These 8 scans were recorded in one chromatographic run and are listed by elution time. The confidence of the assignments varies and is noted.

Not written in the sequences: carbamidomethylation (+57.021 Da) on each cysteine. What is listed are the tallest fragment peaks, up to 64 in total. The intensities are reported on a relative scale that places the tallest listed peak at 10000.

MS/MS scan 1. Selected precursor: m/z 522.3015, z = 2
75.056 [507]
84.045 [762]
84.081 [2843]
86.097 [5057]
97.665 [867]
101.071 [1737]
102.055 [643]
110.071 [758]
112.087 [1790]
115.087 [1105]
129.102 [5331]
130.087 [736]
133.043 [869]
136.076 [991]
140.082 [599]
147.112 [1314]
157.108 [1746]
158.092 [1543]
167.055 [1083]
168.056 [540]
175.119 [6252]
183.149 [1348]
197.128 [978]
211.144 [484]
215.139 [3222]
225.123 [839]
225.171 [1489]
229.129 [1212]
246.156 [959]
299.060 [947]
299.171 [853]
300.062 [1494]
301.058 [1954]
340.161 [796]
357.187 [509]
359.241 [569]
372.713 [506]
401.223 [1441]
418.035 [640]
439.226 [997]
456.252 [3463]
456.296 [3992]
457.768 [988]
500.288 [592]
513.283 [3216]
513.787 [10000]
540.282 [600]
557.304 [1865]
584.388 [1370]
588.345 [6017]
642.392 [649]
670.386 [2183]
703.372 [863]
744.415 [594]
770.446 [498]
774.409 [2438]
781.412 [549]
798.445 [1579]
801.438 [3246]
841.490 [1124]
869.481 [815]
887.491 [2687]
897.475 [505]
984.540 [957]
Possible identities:
1) RLADER[Methyl]AAK, probability 55%
2) RLADE[Methyl]RAAK, probability 30%
Positional isomers that this scan does not fully resolve.
Fragment assignments, taking the likeliest candidate:
75.056 [507] <unknown>
84.045 [762] <E-H2O immonium>
84.081 [2843] <K-NH3 immonium>
86.097 [5057] <L/I immonium>
97.665 [867] <unknown>
101.071 [1737] <unknown>
102.055 [643] <E immonium>
110.071 [758] <unknown>
112.087 [1790] <R-NH3 immonium>
115.087 [1105] <unknown>
129.102 [5331] <y1-H2O>
130.087 [736] <y1-NH3>
133.043 [869] <unknown>
136.076 [991] <unknown>
140.082 [599] <unknown>
147.112 [1314] <y1>
157.108 [1746] <unknown>
158.092 [1543] <unknown>
167.055 [1083] <unknown>
168.056 [540] <unknown>
175.119 [6252] <unknown>
183.149 [1348] <unknown>
197.128 [978] <unknown>
211.144 [484] <unknown>
215.139 [3222] <unknown>
225.123 [839] <unknown>
225.171 [1489] <unknown>
229.129 [1212] <unknown>
246.156 [959] <unknown>
299.060 [947] <unknown>
299.171 [853] <unknown>
300.062 [1494] <unknown>
301.058 [1954] <unknown>
340.161 [796] <unknown>
357.187 [509] <unknown>
359.241 [569] <unknown>
372.713 [506] <unknown>
401.223 [1441] <unknown>
418.035 [640] <unknown>
439.226 [997] <b4-NH3>
456.252 [3463] <b4>
456.296 [3992] <unknown>
457.768 [988] <unknown>
500.288 [592] <unknown>
513.283 [3216] <unknown>
513.787 [10000] <p-NH3(2+)>
540.282 [600] <unknown>
557.304 [1865] <unknown>
584.388 [1370] <unknown>
588.345 [6017] <y5>
642.392 [649] <unknown>
670.386 [2183] <unknown>
703.372 [863] <y6>
744.415 [594] <unknown>
770.446 [498] <unknown>
774.409 [2438] <y7>
781.412 [549] <unknown>
798.445 [1579] <unknown>
801.438 [3246] <unknown>
841.490 [1124] <unknown>
869.481 [815] <y8-H2O>
887.491 [2687] <y8>
897.475 [505] <unknown>
984.540 [957] <unknown>

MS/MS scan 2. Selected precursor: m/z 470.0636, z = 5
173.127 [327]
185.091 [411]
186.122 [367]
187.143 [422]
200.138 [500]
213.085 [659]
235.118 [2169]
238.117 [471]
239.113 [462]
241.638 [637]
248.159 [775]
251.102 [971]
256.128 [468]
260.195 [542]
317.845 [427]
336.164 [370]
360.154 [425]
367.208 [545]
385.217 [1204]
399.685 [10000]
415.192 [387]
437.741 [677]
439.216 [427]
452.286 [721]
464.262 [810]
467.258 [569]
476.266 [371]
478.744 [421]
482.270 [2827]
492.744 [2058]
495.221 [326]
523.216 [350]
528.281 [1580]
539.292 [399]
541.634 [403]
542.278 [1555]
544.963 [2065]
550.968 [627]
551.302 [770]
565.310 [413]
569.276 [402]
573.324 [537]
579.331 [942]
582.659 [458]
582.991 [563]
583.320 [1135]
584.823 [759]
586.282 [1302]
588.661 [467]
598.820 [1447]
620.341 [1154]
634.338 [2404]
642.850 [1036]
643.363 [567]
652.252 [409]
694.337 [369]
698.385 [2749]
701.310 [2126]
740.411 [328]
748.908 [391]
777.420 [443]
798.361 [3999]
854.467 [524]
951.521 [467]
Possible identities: none found

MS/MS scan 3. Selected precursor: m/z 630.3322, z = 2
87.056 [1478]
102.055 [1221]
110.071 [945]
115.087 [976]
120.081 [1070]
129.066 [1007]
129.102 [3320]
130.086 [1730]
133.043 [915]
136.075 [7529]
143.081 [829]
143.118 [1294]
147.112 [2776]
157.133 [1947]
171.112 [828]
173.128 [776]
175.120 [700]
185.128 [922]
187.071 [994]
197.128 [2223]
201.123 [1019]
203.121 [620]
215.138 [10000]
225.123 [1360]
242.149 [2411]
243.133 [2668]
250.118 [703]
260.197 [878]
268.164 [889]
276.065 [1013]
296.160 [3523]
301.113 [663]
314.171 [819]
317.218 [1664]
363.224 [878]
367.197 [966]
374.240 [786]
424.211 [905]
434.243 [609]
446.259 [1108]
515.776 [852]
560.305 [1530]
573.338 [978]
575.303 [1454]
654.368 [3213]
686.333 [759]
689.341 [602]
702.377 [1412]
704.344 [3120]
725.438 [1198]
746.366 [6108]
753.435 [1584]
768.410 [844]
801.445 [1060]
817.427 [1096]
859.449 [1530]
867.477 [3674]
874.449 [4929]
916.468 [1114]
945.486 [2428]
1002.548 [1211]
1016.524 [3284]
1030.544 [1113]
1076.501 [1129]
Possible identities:
1) EIAAGIEEEGLK at M+1, probability 99%
Fragment assignments:
87.056 [1478] <unknown>
102.055 [1221] <a1>
110.071 [945] <unknown>
115.087 [976] <int. AA-CO>
120.081 [1070] <unknown>
129.066 [1007] <int. AG>
129.102 [3320] <y1-H2O>
130.086 [1730] <y1-NH3>
133.043 [915] <unknown>
136.075 [7529] <unknown>
143.081 [829] <int. AA>
143.118 [1294] <int. GI-CO>
147.112 [2776] <y1>
157.133 [1947] <int. IA-CO>
171.112 [828] <int. GI>
173.128 [776] <unknown>
175.120 [700] <unknown>
185.128 [922] <int. IA>
187.071 [994] <int. EG>
197.128 [2223] <unknown>
201.123 [1019] <unknown>
203.121 [620] <unknown>
215.138 [10000] <a2>
225.123 [1360] <b2-H2O>
242.149 [2411] <int. AGI>
243.133 [2668] <b2>
250.118 [703] <unknown>
260.197 [878] <y2>
268.164 [889] <unknown>
276.065 [1013] <unknown>
296.160 [3523] <b3-H2O>
301.113 [663] <unknown>
314.171 [819] <b3>
317.218 [1664] <y3>
363.224 [878] <unknown>
367.197 [966] <b4-H2O>
374.240 [786] <unknown>
424.211 [905] <unknown>
434.243 [609] <unknown>
446.259 [1108] <y4>
515.776 [852] <unknown>
560.305 [1530] <unknown>
573.338 [978] <unknown>
575.303 [1454] <y5>
654.368 [3213] <unknown>
686.333 [759] <y6-H2O>
689.341 [602] <unknown>
702.377 [1412] <unknown>
704.344 [3120] <y6>
725.438 [1198] <unknown>
746.366 [6108] <unknown>
753.435 [1584] <unknown>
768.410 [844] <unknown>
801.445 [1060] <unknown>
817.427 [1096] <y7>
859.449 [1530] <unknown>
867.477 [3674] <unknown>
874.449 [4929] <y8>
916.468 [1114] <unknown>
945.486 [2428] <y9>
1002.548 [1211] <unknown>
1016.524 [3284] <y10>
1030.544 [1113] <unknown>
1076.501 [1129] <unknown>

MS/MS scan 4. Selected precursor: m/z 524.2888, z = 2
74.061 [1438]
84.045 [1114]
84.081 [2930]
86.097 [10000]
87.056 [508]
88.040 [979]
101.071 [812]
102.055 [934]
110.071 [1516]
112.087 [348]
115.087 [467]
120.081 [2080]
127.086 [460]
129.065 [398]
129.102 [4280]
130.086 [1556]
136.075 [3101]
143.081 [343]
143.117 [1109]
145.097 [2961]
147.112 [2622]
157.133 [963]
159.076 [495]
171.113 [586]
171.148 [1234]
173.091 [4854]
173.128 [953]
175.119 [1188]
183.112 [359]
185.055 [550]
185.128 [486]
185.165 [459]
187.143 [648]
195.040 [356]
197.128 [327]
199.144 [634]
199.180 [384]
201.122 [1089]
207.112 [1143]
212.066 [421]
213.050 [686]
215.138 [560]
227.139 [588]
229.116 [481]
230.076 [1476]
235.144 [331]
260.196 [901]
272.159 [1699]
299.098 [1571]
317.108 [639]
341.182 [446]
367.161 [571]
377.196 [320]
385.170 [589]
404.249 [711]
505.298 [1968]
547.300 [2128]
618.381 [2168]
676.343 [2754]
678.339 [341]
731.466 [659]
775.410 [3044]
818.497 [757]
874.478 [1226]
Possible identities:
1) TAVVEGLAMR at M+1, probability 99%
Fragment assignments:
74.061 [1438] <a1>
84.045 [1114] <E-H2O immonium>
84.081 [2930] <unknown>
86.097 [10000] <L/I immonium>
87.056 [508] <unknown>
88.040 [979] <unknown>
101.071 [812] <unknown>
102.055 [934] <E immonium>
110.071 [1516] <unknown>
112.087 [348] <R-NH3 immonium>
115.087 [467] <unknown>
120.081 [2080] <unknown>
127.086 [460] <unknown>
129.065 [398] <unknown>
129.102 [4280] <unknown>
130.086 [1556] <unknown>
136.075 [3101] <unknown>
143.081 [343] <unknown>
143.117 [1109] <unknown>
145.097 [2961] <a2>
147.112 [2622] <unknown>
157.133 [963] <unknown>
159.076 [495] <unknown>
171.113 [586] <unknown>
171.148 [1234] <unknown>
173.091 [4854] <b2>
173.128 [953] <unknown>
175.119 [1188] <y1>
183.112 [359] <unknown>
185.055 [550] <unknown>
185.128 [486] <unknown>
185.165 [459] <unknown>
187.143 [648] <unknown>
195.040 [356] <unknown>
197.128 [327] <unknown>
199.144 [634] <unknown>
199.180 [384] <unknown>
201.122 [1089] <unknown>
207.112 [1143] <unknown>
212.066 [421] <unknown>
213.050 [686] <unknown>
215.138 [560] <unknown>
227.139 [588] <unknown>
229.116 [481] <unknown>
230.076 [1476] <unknown>
235.144 [331] <unknown>
260.196 [901] <unknown>
272.159 [1699] <b3>
299.098 [1571] <unknown>
317.108 [639] <unknown>
341.182 [446] <unknown>
367.161 [571] <unknown>
377.196 [320] <y3>
385.170 [589] <unknown>
404.249 [711] <unknown>
505.298 [1968] <unknown>
547.300 [2128] <y5>
618.381 [2168] <unknown>
676.343 [2754] <y6>
678.339 [341] <unknown>
731.466 [659] <unknown>
775.410 [3044] <y7>
818.497 [757] <unknown>
874.478 [1226] <y8>

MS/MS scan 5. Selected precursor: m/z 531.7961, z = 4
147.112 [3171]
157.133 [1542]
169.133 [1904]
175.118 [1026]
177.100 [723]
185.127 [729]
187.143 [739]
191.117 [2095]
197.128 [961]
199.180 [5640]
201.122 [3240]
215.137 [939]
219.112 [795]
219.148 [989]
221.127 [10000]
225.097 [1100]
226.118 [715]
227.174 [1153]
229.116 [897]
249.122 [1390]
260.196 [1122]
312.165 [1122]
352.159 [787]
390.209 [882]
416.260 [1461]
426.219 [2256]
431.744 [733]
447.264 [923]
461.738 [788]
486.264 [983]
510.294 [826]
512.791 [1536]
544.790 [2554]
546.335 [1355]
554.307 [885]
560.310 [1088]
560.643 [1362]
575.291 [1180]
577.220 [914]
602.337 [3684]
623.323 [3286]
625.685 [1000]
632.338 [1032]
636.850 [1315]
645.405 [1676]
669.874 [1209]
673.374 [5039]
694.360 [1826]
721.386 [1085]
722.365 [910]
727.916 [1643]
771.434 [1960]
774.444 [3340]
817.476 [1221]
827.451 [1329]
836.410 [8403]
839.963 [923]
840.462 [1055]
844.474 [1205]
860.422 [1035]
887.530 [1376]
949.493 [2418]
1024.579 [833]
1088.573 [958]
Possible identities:
1) TFPVHSPNIDKIEVVSRGK at M+1, probability 99%
Fragment assignments:
147.112 [3171] <y1>
157.133 [1542] <unknown>
169.133 [1904] <unknown>
175.118 [1026] <unknown>
177.100 [723] <unknown>
185.127 [729] <unknown>
187.143 [739] <unknown>
191.117 [2095] <unknown>
197.128 [961] <unknown>
199.180 [5640] <unknown>
201.122 [3240] <unknown>
215.137 [939] <unknown>
219.112 [795] <unknown>
219.148 [989] <unknown>
221.127 [10000] <a2>
225.097 [1100] <unknown>
226.118 [715] <unknown>
227.174 [1153] <unknown>
229.116 [897] <unknown>
249.122 [1390] <b2>
260.196 [1122] <unknown>
312.165 [1122] <unknown>
352.159 [787] <unknown>
390.209 [882] <unknown>
416.260 [1461] <unknown>
426.219 [2256] <unknown>
431.744 [733] <unknown>
447.264 [923] <y4>
461.738 [788] <unknown>
486.264 [983] <unknown>
510.294 [826] <unknown>
512.791 [1536] <unknown>
544.790 [2554] <unknown>
546.335 [1355] <y5>
554.307 [885] <unknown>
560.310 [1088] <y15(3+)>
560.643 [1362] <y15(3+)+i>
575.291 [1180] <unknown>
577.220 [914] <unknown>
602.337 [3684] <unknown>
623.323 [3286] <unknown>
625.685 [1000] <y17(3+)>
632.338 [1032] <unknown>
636.850 [1315] <unknown>
645.405 [1676] <y6>
669.874 [1209] <unknown>
673.374 [5039] <unknown>
694.360 [1826] <unknown>
721.386 [1085] <unknown>
722.365 [910] <unknown>
727.916 [1643] <y13(2+)>
771.434 [1960] <y14(2+)>
774.444 [3340] <y7>
817.476 [1221] <unknown>
827.451 [1329] <unknown>
836.410 [8403] <unknown>
839.963 [923] <y15(2+)>
840.462 [1055] <y15(2+)+i>
844.474 [1205] <unknown>
860.422 [1035] <unknown>
887.530 [1376] <y8>
949.493 [2418] <unknown>
1024.579 [833] <unknown>
1088.573 [958] <unknown>

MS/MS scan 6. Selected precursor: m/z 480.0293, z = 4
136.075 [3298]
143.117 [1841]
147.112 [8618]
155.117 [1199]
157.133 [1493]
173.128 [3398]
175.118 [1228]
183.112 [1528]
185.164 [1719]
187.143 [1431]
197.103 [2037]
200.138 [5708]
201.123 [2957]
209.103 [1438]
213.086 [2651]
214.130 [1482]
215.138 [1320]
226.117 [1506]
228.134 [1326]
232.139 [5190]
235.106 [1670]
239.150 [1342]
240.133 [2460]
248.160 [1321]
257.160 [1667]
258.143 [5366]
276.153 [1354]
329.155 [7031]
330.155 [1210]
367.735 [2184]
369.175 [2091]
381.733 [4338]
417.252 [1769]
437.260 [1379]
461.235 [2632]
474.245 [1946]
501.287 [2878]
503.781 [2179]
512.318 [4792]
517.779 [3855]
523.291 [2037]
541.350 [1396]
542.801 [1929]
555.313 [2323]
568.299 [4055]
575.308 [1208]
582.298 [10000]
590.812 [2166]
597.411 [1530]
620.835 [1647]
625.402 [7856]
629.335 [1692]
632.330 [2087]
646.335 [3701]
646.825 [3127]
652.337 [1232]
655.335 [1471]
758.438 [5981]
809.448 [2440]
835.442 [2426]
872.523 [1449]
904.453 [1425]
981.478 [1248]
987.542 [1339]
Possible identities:
1) RLLELHAPDIIVRN[Deamidated]EK, probability 90%
Fragment assignments:
136.075 [3298] <unknown>
143.117 [1841] <unknown>
147.112 [8618] <y1>
155.117 [1199] <unknown>
157.133 [1493] <unknown>
173.128 [3398] <unknown>
175.118 [1228] <unknown>
183.112 [1528] <unknown>
185.164 [1719] <unknown>
187.143 [1431] <unknown>
197.103 [2037] <unknown>
200.138 [5708] <unknown>
201.123 [2957] <unknown>
209.103 [1438] <unknown>
213.086 [2651] <unknown>
214.130 [1482] <unknown>
215.138 [1320] <unknown>
226.117 [1506] <unknown>
228.134 [1326] <unknown>
232.139 [5190] <unknown>
235.106 [1670] <unknown>
239.150 [1342] <unknown>
240.133 [2460] <unknown>
248.160 [1321] <unknown>
257.160 [1667] <unknown>
258.143 [5366] <y2-H2O>
276.153 [1354] <y2>
329.155 [7031] <unknown>
330.155 [1210] <unknown>
367.735 [2184] <unknown>
369.175 [2091] <unknown>
381.733 [4338] <b6(2+)>
417.252 [1769] <b7(2+)>
437.260 [1379] <unknown>
461.235 [2632] <unknown>
474.245 [1946] <unknown>
501.287 [2878] <unknown>
503.781 [2179] <unknown>
512.318 [4792] <b4>
517.779 [3855] <unknown>
523.291 [2037] <b9(2+)>
541.350 [1396] <unknown>
542.801 [1929] <y9(2+)>
555.313 [2323] <unknown>
568.299 [4055] <unknown>
575.308 [1208] <unknown>
582.298 [10000] <unknown>
590.812 [2166] <unknown>
597.411 [1530] <unknown>
620.835 [1647] <unknown>
625.402 [7856] <b5>
629.335 [1692] <unknown>
632.330 [2087] <unknown>
646.335 [3701] <unknown>
646.825 [3127] <unknown>
652.337 [1232] <unknown>
655.335 [1471] <unknown>
758.438 [5981] <unknown>
809.448 [2440] <unknown>
835.442 [2426] <unknown>
872.523 [1449] <y7>
904.453 [1425] <unknown>
981.478 [1248] <unknown>
987.542 [1339] <y8>

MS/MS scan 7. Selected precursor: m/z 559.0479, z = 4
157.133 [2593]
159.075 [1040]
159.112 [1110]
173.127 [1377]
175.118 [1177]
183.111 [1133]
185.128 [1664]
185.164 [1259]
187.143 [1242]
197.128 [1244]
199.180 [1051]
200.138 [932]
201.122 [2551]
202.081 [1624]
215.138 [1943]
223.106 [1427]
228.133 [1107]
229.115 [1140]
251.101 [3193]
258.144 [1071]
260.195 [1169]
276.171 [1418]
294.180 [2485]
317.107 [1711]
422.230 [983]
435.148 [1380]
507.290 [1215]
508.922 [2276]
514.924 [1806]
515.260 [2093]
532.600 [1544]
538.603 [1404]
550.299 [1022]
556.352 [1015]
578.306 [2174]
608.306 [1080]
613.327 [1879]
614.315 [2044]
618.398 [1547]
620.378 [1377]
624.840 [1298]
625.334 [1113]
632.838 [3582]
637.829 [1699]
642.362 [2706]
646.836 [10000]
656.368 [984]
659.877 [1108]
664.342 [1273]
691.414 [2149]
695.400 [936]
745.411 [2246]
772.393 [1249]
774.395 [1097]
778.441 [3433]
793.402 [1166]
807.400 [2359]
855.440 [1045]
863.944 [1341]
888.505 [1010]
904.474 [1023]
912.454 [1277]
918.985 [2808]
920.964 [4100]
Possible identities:
1) EIVRDIQ[Deamidated]RSGHYSALNVFK, probability 90%
Fragment assignments:
157.133 [2593] <int. AL-CO>
159.075 [1040] <int. SA>
159.112 [1110] <unknown>
173.127 [1377] <unknown>
175.118 [1177] <unknown>
183.111 [1133] <unknown>
185.128 [1664] <int. AL>
185.164 [1259] <unknown>
187.143 [1242] <unknown>
197.128 [1244] <y3(2+)>
199.180 [1051] <unknown>
200.138 [932] <int. LN-CO>
201.122 [2551] <int. DI-CO>
202.081 [1624] <unknown>
215.138 [1943] <a2>
223.106 [1427] <int. YS-CO>
228.133 [1107] <int. LN>
229.115 [1140] <int. DI>
251.101 [3193] <int. YS>
258.144 [1071] <unknown>
260.195 [1169] <unknown>
276.171 [1418] <y2-H2O>
294.180 [2485] <y2>
317.107 [1711] <unknown>
422.230 [983] <unknown>
435.148 [1380] <unknown>
507.290 [1215] <y4>
508.922 [2276] <unknown>
514.924 [1806] <b13(3+)>
515.260 [2093] <b13(3+)+i>
532.600 [1544] <unknown>
538.603 [1404] <b14(3+)>
550.299 [1022] <unknown>
556.352 [1015] <unknown>
578.306 [2174] <b10(2+)>
608.306 [1080] <unknown>
613.327 [1879] <b5>
614.315 [2044] <b16(3+)>
618.398 [1547] <unknown>
620.378 [1377] <y5>
624.840 [1298] <unknown>
625.334 [1113] <unknown>
632.838 [3582] <unknown>
637.829 [1699] <b11-H2O(2+)>
642.362 [2706] <unknown>
646.836 [10000] <b11(2+)>
656.368 [984] <unknown>
659.877 [1108] <unknown>
664.342 [1273] <unknown>
691.414 [2149] <y6>
695.400 [936] <unknown>
745.411 [2246] <unknown>
772.393 [1249] <unknown>
774.395 [1097] <unknown>
778.441 [3433] <y7>
793.402 [1166] <unknown>
807.400 [2359] <b14(2+)>
855.440 [1045] <unknown>
863.944 [1341] <b15(2+)>
888.505 [1010] <unknown>
904.474 [1023] <unknown>
912.454 [1277] <b16-NH3(2+)>
918.985 [2808] <unknown>
920.964 [4100] <b16(2+)>

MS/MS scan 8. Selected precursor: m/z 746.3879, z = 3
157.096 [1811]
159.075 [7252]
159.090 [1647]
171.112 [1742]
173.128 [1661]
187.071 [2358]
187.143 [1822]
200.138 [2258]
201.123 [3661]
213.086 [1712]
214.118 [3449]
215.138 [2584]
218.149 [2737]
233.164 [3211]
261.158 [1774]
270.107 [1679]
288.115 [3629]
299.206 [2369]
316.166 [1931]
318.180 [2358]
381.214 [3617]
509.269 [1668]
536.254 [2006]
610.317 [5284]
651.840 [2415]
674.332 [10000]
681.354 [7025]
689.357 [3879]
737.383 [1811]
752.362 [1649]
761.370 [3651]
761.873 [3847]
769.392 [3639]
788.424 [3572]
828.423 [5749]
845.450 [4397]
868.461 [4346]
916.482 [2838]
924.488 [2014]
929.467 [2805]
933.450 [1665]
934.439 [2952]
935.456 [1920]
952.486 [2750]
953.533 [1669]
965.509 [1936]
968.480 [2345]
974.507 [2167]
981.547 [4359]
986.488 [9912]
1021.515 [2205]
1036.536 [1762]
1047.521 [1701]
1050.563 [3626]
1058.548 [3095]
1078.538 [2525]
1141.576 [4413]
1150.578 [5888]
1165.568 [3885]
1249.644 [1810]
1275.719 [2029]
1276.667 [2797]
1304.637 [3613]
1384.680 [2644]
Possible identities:
1) TGETLLVHGGAGGVGTFATQYAK at M+2, probability 99%
Fragment assignments:
157.096 [1811] <int. GV>
159.075 [7252] <b2>
159.090 [1647] <unknown>
171.112 [1742] <unknown>
173.128 [1661] <unknown>
187.071 [2358] <int. GE>
187.143 [1822] <int. TL-CO>
200.138 [2258] <y2-H2O>
201.123 [3661] <y2-NH3>
213.086 [1712] <unknown>
214.118 [3449] <int. GGV>
215.138 [2584] <int. TL>
218.149 [2737] <y2>
233.164 [3211] <unknown>
261.158 [1774] <unknown>
270.107 [1679] <b3-H2O>
288.115 [3629] <b3>
299.206 [2369] <unknown>
316.166 [1931] <unknown>
318.180 [2358] <unknown>
381.214 [3617] <y3>
509.269 [1668] <y4>
536.254 [2006] <unknown>
610.317 [5284] <y5>
651.840 [2415] <unknown>
674.332 [10000] <unknown>
681.354 [7025] <y6>
689.357 [3879] <unknown>
737.383 [1811] <unknown>
752.362 [1649] <y16-H2O(2+)>
761.370 [3651] <y16(2+)>
761.873 [3847] <y16(2+)+i>
769.392 [3639] <unknown>
788.424 [3572] <unknown>
828.423 [5749] <y7>
845.450 [4397] <unknown>
868.461 [4346] <unknown>
916.482 [2838] <unknown>
924.488 [2014] <unknown>
929.467 [2805] <y8>
933.450 [1665] <unknown>
934.439 [2952] <unknown>
935.456 [1920] <unknown>
952.486 [2750] <unknown>
953.533 [1669] <unknown>
965.509 [1936] <b10>
968.480 [2345] <y9-H2O>
974.507 [2167] <y20(2+)>
981.547 [4359] <unknown>
986.488 [9912] <y9>
1021.515 [2205] <unknown>
1036.536 [1762] <b11>
1047.521 [1701] <unknown>
1050.563 [3626] <unknown>
1058.548 [3095] <y22-H2O(2+)>
1078.538 [2525] <unknown>
1141.576 [4413] <unknown>
1150.578 [5888] <b13>
1165.568 [3885] <unknown>
1249.644 [1810] <b14>
1275.719 [2029] <unknown>
1276.667 [2797] <unknown>
1304.637 [3613] <unknown>
1384.680 [2644] <y15>

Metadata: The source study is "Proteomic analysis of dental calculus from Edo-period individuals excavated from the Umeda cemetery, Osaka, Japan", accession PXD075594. Palaeoproteomic analysis of dental calculus from premodern commoners buried in an urban cemetery, used to identify dietary proteins and assess the accessibility of food items. Calculus from each individual was extracted separately, and EDTA and pellet fractions were analysed by LC-MS/MS alongside bone collagen stable isotope analysis. The sample: organism: Homo sapiens; material: dental calculus (archaeological). The proteins had been digested by trypsin. Acquired on Q Exactive Plus with HCD.